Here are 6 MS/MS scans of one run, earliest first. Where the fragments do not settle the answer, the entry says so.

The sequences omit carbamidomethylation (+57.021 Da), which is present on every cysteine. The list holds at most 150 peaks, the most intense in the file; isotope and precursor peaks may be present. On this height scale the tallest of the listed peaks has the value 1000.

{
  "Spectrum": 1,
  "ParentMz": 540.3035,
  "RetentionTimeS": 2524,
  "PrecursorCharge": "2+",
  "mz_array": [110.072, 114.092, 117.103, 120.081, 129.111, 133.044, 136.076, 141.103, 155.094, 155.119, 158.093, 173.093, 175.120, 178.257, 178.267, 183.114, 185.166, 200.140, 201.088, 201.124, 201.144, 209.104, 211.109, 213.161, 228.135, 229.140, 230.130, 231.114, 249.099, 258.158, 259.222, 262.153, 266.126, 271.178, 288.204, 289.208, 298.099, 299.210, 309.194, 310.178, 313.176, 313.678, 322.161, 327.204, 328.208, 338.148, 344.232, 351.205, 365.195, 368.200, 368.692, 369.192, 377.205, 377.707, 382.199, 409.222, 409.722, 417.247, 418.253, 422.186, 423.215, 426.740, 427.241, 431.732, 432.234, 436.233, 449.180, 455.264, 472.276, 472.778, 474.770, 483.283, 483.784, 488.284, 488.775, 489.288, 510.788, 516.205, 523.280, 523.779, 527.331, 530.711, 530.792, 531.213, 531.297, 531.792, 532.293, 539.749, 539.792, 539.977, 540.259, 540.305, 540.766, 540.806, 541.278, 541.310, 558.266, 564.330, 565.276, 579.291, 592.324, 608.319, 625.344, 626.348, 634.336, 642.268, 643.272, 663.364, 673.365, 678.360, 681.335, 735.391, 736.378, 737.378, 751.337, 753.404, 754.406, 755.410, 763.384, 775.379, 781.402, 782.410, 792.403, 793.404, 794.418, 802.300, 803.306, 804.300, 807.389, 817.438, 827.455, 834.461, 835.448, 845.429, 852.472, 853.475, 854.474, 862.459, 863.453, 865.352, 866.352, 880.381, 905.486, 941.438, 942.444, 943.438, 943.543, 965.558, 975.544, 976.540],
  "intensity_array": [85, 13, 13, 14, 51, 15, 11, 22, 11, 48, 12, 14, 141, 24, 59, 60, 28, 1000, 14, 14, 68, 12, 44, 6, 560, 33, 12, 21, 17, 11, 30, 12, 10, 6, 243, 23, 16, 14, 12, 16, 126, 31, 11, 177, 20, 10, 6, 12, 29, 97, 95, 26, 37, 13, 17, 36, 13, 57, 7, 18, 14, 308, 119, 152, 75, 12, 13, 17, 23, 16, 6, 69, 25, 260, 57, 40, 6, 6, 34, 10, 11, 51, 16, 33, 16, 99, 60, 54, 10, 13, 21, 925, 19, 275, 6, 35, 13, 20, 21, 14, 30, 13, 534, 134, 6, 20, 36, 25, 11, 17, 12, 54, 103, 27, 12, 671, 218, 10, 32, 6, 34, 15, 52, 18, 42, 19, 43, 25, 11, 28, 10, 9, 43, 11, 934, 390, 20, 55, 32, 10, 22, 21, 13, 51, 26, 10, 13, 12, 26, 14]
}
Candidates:
1) NIVQHAELR - near certain
Modified residues: none
Calculated monoisotopic mass: 1078.5883 Da
Intensity explained: 82%
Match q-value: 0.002
Peptide ends: one end was not made by the enzyme
Peak annotations: 200.140 a2 | 852.472 y7 | 540.305 prec++ | 753.404 y6 | 228.135 b2 | 625.344 y5 | 853.475 y7 iso1 | 426.740 y7++ | 540.806 prec++ iso1 | 488.284 y4 | 288.204 y2 | 754.406 y6 iso1 | 327.204 b3 | 175.120 y1 | 626.348 y5 iso1 | 313.176 y5++ | 427.241 y7++ iso1 | 736.378 y6-NH3 | 531.792 prec-NH3++ | 368.200 y6-H2O++ | 368.692 y6-NH3++ | 110.072 imm(H) | 483.283 y8++ | 201.144 a2 iso1 | 532.293 prec-NH3++ iso1 | 417.247 y3 | 735.391 y6-H2O | 792.403 b7 | 211.109 b2-NH3 | 835.448 y7-NH3 | 489.288 y4 iso1 | 377.205 y6++ | 541.310 prec++ iso2 | 229.140 b2 iso1 | 313.678 y5++ iso1 | 592.324 b5 | 365.195 internal-VQH | 185.166 internal-IV-CO | 737.378 y6-NH3 iso1 | 369.192 y6-NH3++ iso1 | 483.784 y8++ iso1 | 663.364 b6 | 289.208 y2 iso1 | 854.474 y7 iso2 | 328.208 b3 iso1 | 564.330 a5 | 793.404 b7 iso1 | 455.264 b4 | 531.297 prec-H2O++ | 310.178 b3-NH3 | 173.093 internal-AE-CO | 299.210 a3 | 201.088 internal-AE | 608.319 y5-NH3 | 905.486 b8 | 377.707 y6++ iso1 | 309.194 b3-H2O | 965.558 y8 | 209.104 internal-HA | 158.093 y1-NH3 | 436.233 internal-VQHA | 338.148 internal-HAE | 266.126 internal-QH | 755.410 y6 iso2 | 834.461 y7-H2O | 418.253 y3 iso1 | 213.161 internal-IV | 271.178 y2-NH3 | 775.379 b7-NH3 | 474.770 y8-NH3++

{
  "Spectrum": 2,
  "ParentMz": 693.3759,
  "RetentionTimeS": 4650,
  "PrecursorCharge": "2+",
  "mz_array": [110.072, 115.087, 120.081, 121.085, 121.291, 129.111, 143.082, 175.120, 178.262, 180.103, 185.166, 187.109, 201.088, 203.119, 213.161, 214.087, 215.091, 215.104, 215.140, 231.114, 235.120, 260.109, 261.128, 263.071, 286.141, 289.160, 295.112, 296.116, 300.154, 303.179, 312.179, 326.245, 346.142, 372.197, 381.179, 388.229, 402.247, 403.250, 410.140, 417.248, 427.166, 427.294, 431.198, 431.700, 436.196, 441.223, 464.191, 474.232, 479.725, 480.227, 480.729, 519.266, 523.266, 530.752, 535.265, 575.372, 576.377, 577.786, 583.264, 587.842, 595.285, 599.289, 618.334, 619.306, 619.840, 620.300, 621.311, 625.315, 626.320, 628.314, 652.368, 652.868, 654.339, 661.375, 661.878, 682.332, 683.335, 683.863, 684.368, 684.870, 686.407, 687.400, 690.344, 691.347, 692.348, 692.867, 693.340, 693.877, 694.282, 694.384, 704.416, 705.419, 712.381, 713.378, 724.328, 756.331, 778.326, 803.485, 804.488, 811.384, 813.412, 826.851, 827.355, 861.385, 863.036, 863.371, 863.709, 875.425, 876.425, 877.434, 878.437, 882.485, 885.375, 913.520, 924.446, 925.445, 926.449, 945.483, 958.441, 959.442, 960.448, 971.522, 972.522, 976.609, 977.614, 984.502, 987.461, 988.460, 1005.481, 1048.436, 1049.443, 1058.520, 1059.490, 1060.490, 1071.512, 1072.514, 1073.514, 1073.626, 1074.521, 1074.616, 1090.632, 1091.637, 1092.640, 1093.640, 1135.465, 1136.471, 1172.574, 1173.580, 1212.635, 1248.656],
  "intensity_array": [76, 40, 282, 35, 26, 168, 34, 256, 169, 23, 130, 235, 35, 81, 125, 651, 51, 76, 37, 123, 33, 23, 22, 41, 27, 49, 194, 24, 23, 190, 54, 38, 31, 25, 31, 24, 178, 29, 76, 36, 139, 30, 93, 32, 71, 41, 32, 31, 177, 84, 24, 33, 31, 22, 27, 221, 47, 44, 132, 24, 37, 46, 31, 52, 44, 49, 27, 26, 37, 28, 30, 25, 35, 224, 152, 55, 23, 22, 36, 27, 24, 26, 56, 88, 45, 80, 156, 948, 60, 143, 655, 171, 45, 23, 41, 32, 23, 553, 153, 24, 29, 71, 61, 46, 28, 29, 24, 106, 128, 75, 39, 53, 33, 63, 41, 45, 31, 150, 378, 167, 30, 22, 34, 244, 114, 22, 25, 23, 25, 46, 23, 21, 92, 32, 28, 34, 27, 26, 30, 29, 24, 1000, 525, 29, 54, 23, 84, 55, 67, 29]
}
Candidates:
1) LVLTPHEGEFSR at M+1 - very likely
Modified residues: none
Calculated monoisotopic mass: 1383.7147 Da
Intensity explained: 18%
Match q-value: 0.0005
Peak annotations: 958.441 y8 | 120.081 imm(F) | 175.120 y1 | 479.725 y8++ | 959.442 y8 iso1 | 185.166 a2 | 213.161 b2 | 431.198 y7++ | 1059.490 y9 | 480.227 y8++ iso1 | 1172.574 y10 | 692.867 prec++ | 110.072 imm(H) | 1173.580 y10 iso1 | 861.385 y7 | 577.786 y10-H2O++ | 724.328 y6 | 326.245 b3 | 595.285 y5 | 684.368 prec-H2O++ iso1 | 121.085 imm(F) iso1 | 431.700 y7++ iso1 | 1060.490 y9 iso1 | 427.294 b4 | 960.448 y8 iso2 | 684.870 prec-H2O++ iso2 | 480.729 y8++ iso2 | 683.863 prec-H2O++

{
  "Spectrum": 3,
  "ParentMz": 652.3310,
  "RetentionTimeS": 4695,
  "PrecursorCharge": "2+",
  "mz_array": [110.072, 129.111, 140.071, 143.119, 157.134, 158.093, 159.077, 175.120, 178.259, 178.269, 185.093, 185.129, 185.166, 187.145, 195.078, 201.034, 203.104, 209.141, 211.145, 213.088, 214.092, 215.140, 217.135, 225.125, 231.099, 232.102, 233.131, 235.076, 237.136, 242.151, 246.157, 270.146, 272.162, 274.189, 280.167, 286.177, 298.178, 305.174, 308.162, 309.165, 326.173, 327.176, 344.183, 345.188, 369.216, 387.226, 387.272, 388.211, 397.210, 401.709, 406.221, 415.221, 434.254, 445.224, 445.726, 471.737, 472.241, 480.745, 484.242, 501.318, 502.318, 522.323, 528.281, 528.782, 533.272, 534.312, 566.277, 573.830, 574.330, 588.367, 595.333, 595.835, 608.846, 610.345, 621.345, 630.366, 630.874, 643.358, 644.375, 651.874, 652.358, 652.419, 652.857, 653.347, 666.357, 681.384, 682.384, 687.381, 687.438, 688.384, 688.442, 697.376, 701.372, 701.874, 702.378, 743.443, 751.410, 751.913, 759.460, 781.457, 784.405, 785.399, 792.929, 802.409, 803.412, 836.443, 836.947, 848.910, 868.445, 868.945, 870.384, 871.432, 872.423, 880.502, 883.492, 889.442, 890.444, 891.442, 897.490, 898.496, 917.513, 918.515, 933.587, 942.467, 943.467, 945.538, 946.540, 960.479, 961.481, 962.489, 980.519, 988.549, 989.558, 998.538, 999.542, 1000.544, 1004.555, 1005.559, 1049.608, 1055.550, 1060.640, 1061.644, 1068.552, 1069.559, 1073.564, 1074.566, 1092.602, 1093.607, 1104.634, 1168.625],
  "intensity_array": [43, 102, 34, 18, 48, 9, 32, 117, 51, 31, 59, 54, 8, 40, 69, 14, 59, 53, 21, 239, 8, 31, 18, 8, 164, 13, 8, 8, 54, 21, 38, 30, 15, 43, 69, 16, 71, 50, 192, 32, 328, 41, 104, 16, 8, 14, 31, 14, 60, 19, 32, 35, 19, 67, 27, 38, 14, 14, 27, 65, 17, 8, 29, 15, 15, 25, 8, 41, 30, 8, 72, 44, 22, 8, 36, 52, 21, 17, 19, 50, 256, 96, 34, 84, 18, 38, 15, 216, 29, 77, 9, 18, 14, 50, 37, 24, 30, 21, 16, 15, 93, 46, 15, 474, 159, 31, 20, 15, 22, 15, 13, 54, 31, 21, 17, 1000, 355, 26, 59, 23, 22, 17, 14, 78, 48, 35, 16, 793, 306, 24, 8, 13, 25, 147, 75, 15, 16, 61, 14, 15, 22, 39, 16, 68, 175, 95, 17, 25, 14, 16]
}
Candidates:
1) ETIASN[Deamidated]GENLVR - near certain
Modified residues: deamidation on N6
Calculated monoisotopic mass: 1302.6416 Da
Intensity explained: 64%
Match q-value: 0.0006
Peak annotations: 889.442 y8 | 960.479 y9 | 802.409 y7 | 890.444 y8 iso1 | 326.173 b3-H2O | 961.481 y9 iso1 | 213.088 b2-H2O | 687.381 y6 | 1073.564 y10 | 231.099 b2 | 803.412 y7 iso1 | 175.120 y1 | 344.183 b3 | 1074.566 y10 iso1 | 784.405 y7-H2O | 942.467 y9-H2O | 688.384 y6 iso1 | 445.224 y8++ | 501.318 y4 | 397.210 b4-H2O | 203.104 a2 | 871.432 y8-H2O | 185.129 internal-IA | 630.366 y5 | 157.134 internal-IA-CO | 943.467 y9-H2O iso1 | 274.189 y2 | 327.176 b3-H2O iso1 | 187.145 internal-TI-CO | 471.737 y9-H2O++ | 415.221 b4 | 159.077 internal-AS | 872.423 y8-NH3 | 215.140 internal-TI | 387.272 y3 | 528.281 y10-H2O++ | 484.242 b5-H2O | 445.726 y8++ iso1 | 891.442 y8 iso2 | 962.489 y9 iso2 | 401.709 y7++ | 502.318 y4 iso1 | 286.177 internal-TIA | 345.188 b3 iso1 | 272.162 internal-IAS | 1055.550 y10-H2O | 528.782 y10-H2O++ iso1 | 472.241 y9-H2O++ iso1 | 387.226 a4 | 480.745 y9++ | 232.102 b2 iso1 | 158.093 y1-NH3 | 214.092 b2-H2O iso1

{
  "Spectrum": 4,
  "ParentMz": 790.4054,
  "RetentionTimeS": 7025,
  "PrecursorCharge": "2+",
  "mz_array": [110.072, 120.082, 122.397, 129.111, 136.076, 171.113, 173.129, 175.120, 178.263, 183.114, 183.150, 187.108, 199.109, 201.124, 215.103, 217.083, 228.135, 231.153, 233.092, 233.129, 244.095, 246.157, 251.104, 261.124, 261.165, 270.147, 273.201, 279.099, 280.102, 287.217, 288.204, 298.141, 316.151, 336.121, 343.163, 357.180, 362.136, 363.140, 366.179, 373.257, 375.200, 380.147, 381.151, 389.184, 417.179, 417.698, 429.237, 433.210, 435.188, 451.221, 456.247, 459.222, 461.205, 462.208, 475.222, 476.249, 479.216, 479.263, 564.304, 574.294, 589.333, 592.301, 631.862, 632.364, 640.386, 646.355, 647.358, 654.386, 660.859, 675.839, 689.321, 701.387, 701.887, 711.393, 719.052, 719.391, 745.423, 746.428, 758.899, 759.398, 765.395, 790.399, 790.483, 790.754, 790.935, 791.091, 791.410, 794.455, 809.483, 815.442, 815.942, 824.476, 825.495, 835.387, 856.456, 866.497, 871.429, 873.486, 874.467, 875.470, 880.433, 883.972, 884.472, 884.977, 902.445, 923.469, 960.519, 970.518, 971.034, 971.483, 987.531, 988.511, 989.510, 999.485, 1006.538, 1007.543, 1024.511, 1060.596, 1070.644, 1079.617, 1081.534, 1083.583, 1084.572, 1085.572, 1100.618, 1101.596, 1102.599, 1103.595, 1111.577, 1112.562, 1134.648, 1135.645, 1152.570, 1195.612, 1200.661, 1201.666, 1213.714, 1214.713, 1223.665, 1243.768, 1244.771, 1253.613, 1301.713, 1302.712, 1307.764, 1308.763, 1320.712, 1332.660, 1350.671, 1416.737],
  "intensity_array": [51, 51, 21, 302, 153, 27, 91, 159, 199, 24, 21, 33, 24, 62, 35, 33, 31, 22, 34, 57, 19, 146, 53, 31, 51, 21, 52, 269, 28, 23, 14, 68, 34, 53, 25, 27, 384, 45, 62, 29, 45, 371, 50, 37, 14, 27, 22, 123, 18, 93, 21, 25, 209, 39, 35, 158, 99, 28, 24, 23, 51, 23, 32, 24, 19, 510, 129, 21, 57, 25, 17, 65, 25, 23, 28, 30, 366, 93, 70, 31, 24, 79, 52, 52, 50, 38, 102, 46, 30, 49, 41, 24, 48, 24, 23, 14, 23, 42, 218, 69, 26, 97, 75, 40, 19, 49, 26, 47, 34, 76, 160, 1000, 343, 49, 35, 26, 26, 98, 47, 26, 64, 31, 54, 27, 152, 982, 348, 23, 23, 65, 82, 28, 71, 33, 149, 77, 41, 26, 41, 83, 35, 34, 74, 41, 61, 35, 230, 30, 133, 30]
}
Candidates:
1) YDTVINQ[Deamidated]VGITEAR - very likely
2) YDTVIN[Deamidated]QVGITEAR - long shot
The doubt is over which residue is modified.
Modified residues: deamidation on Q7
Calculated monoisotopic mass: 1578.7890 Da
Intensity explained: 62%
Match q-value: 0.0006
Peak annotations (best match): 988.511 y9 | 1101.596 y10 | 646.355 y6 | 362.136 b3-H2O | 380.147 b3 | 745.423 y7 | 1102.599 y10 iso1 | 989.510 y9 iso1 | 279.099 b2 | 874.467 y8 | 461.205 b4-H2O | 175.120 y1 | 476.249 y4 | 136.076 imm(Y) | 1200.661 y11 | 246.157 y2 | 647.358 y6 iso1 | 479.216 b4 | 746.428 y7 iso1 | 451.221 a4 | 173.129 internal-TV-CO | 1201.666 y11 iso1 | 971.483 y9-NH3 | 1301.713 y12 | 875.470 y8 iso1 | 298.141 internal-DTV-H2O | 201.124 internal-TV | 1084.572 y10-NH3 | 251.104 a2 | 589.333 y5 | 381.151 b3 iso1 | 363.140 b3-H2O iso1 | 375.200 y3 | 1302.712 y12 iso1 | 462.208 b4-H2O iso1 | 316.151 internal-DTV | 217.083 internal-DT | 1083.583 y10-H2O | 228.135 internal-IN | 1416.737 y13 | 280.102 b2 iso1 | 357.180 internal-INQ[Deamidated] | 1085.572 y10-NH3 iso1 | 171.113 internal-GI | 343.163 internal-NQ[Deamidated]V | 459.222 y4-NH3 | 835.387 b7 | 183.114 internal-TV-H2O | 564.304 a5 | 856.456 y8-H2O | 1103.595 y10 iso2 | 574.294 b5-H2O | 592.301 b5 | 429.237 internal-DTVI | 456.247 internal-VINQ[Deamidated] | 244.095 internal-NQ[Deamidated] | 689.321 b6-NH3

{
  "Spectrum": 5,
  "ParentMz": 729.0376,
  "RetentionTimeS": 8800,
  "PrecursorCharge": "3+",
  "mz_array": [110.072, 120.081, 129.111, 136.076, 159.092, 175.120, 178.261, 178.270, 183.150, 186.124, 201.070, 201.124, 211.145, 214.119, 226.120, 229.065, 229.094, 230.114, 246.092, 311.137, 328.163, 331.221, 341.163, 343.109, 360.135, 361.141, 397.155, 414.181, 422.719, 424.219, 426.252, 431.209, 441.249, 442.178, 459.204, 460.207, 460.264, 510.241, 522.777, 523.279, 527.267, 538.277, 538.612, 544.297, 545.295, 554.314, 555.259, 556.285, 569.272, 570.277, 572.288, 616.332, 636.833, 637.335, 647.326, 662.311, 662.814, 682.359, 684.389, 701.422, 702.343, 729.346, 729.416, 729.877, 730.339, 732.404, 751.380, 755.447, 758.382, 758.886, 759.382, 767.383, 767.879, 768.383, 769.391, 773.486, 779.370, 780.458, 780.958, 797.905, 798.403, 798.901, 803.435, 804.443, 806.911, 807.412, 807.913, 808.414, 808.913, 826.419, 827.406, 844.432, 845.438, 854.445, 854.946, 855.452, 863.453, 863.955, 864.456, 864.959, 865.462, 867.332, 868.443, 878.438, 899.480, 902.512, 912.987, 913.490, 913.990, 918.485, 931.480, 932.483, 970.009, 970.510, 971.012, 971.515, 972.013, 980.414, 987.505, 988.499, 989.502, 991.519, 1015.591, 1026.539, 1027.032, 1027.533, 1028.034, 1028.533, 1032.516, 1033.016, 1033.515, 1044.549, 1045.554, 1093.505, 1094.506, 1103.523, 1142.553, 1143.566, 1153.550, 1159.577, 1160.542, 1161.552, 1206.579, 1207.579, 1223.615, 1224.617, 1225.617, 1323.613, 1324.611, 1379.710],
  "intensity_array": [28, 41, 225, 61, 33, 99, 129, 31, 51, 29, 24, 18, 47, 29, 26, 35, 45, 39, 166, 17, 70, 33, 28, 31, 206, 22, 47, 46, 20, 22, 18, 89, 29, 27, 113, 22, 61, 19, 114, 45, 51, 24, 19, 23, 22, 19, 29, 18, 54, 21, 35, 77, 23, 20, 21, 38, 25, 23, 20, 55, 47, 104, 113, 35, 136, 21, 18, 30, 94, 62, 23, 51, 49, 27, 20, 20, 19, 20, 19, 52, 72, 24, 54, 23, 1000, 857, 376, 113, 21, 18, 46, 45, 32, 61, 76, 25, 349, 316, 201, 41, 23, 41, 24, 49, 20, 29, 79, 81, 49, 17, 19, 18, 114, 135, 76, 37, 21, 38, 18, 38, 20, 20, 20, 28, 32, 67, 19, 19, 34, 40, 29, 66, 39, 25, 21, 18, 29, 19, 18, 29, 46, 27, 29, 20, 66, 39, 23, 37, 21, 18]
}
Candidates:
1) MNNVLPGWIDSLPATDERR at M+1 - near certain
Modified residues: none
Calculated monoisotopic mass: 2183.0793 Da
Intensity explained: 67%
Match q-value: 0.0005
Peak annotations: 806.911 y14++ | 807.412 y14++ iso1 | 807.913 y14++ iso2 | 863.453 y15++ | 863.955 y15++ iso1 | 360.135 b3 | 864.456 y15++ iso2 | 246.092 b2 | 970.510 y17++ iso1 | 970.009 y17++ | 522.777 y9++ | 808.414 y14++ iso3 | 459.204 b4 | 175.120 y1 | 758.382 y13++ | 431.209 a4 | 913.490 y16++ iso1 | 912.987 y16++ | 971.012 y17++ iso2 | 854.946 y15-NH3++ | 798.403 y14-NH3++ | 328.163 internal-NNV | 1044.549 y9 | 758.886 y13++ iso1 | 460.264 y3 | 854.445 y15-H2O++ | 569.272 internal-PGWID | 797.905 y14-H2O++ | 183.150 internal-LP-CO | 913.990 y16++ iso2 | 211.145 internal-LP | 827.406 y7-NH3 | 844.432 y7 | 229.094 internal-NN | 523.279 y9++ iso1 | 864.959 y15++ iso3 | 1045.554 y9 iso1 | 971.515 y17++ iso3 | 572.288 b5 | 229.065 b2-NH3 | 331.221 y2 | 159.092 imm(W) | 845.438 y7 iso1 | 343.109 b3-NH3 | 441.249 internal-NNVL | 1159.577 y10 | 555.259 b5-NH3 | 214.119 internal-NV | 186.124 internal-NV-CO | 1142.553 y10-NH3 | 341.163 internal-PGW | 1026.539 y9-H2O | 442.178 b4-NH3 | 855.452 y15-NH3++ iso1 | 798.901 y14-NH3++ iso1 | 636.833 y11++ | 544.297 a5 | 759.382 y13++ iso2 | 361.141 b3 iso1 | 460.207 b4 iso1 | 570.277 internal-PGWID iso1 | 422.719 y7++ | 637.335 y11++ iso1 | 1143.566 y10-NH3 iso1 | 201.124 internal-SL | 826.419 y7-H2O

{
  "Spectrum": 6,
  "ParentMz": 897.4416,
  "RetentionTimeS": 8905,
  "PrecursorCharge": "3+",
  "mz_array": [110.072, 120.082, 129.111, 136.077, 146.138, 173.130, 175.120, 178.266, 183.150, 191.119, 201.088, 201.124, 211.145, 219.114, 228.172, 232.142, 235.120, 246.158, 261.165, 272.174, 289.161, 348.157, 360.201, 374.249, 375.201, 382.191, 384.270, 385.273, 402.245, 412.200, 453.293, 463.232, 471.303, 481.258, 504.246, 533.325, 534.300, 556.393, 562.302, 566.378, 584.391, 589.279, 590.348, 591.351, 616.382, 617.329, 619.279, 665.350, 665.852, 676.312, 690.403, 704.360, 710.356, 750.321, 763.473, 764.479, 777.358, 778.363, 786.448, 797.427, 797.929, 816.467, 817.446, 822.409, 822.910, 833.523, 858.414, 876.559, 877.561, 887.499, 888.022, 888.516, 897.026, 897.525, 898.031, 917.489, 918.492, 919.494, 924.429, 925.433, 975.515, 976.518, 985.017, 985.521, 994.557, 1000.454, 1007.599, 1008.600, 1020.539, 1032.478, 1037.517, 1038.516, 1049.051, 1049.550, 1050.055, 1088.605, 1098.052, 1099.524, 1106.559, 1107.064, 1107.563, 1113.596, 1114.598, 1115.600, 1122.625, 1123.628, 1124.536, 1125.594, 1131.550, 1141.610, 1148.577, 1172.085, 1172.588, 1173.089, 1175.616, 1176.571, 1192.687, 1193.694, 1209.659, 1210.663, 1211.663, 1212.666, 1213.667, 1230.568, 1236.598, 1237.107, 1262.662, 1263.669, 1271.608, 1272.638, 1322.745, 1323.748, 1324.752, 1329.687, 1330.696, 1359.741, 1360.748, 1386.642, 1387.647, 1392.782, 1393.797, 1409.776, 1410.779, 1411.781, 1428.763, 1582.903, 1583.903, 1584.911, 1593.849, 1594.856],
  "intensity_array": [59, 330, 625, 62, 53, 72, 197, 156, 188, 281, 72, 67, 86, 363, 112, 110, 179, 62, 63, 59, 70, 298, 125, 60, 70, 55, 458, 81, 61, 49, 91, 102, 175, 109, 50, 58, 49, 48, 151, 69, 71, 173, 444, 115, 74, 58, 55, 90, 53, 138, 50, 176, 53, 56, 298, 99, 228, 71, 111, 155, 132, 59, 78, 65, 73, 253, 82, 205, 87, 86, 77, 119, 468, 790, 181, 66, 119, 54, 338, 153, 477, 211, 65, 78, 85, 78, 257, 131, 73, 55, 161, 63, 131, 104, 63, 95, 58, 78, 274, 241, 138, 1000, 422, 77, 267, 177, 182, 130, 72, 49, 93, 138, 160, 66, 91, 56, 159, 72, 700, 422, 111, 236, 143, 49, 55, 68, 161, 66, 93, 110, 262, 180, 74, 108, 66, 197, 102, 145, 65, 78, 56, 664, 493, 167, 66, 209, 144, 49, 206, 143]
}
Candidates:
1) FAEM[Oxidation]N[Deamidated]GARSDPHFVPEAAELTINR at M+1 - toss-up
2) FAEM[Oxidation]NGARSDPHFVPEAAELTINR at M+2 - long shot
A deamidated peptide is hard to tell from a heavier isotope of the unmodified one.
Peak annotations (best match): 1113.596 y10 | 1114.598 y10 iso1 | 219.114 b2 | 120.082 imm(F) | 348.157 b3 | 191.119 a2 | 1212.666 y11 | 1593.849 y14 | 1359.741 y12 | 175.120 y1 | 797.427 y14++ | 1213.667 y11 iso1 | 1594.856 y14 iso1 | 797.929 y14++ iso1 | 481.258 internal-PHFV | 1360.748 y12 iso1 | 1271.608 y23++ | 887.499 y8 | 1115.600 y10 iso2 | 616.382 y5 | 289.161 y2 | 402.245 y3 | 816.467 y7 | 110.072 imm(H) | 1098.052 y20++ | 382.191 internal-PHF

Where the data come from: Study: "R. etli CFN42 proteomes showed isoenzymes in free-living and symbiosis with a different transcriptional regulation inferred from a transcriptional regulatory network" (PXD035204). Origin (species): Rhizobium etli CFN 42. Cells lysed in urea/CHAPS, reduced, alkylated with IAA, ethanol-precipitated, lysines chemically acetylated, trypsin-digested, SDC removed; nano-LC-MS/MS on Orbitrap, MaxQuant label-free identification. Sample conditions: strain: CFN42; material: bacteroids from root nodules; setting: symbiosis with Phaseolus vulgaris; time: 18 days post-inoculation. The protease used was trypsin. MS instrument: LTQ | fragmentation: HCD.